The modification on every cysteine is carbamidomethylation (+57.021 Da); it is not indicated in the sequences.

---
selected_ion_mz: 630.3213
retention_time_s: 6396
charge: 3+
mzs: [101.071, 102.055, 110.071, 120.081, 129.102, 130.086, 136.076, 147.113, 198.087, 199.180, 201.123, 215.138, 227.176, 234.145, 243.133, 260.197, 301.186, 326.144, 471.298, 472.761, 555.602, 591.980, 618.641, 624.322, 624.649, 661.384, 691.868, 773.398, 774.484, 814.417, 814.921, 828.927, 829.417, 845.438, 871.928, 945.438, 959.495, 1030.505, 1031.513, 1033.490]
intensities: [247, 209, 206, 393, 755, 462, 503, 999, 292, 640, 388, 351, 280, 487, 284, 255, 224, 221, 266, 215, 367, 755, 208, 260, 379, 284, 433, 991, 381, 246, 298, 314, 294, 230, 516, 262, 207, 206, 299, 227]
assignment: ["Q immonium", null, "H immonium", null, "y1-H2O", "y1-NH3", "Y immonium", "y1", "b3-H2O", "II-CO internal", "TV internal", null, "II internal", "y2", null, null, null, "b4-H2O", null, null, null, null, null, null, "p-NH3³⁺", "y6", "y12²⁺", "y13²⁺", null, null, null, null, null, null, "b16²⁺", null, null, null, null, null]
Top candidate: GGTQYDQN[Deamidated]HIILNTVSK
Est. probability: 0.60
Other contenders: GGTQYDQ[Deamidated]NHIILNTVSK, probability 0.30
Organism: Homo sapiens
Observed mass: 1887.942 Da

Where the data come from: The analysed material came from Homo sapiens. Recorded for this sample: material: colorectal tissue, microdissected cells (FFPE); clinical group: cancer. Protease for the digest: trypsin. Acquired with HCD fragmentation.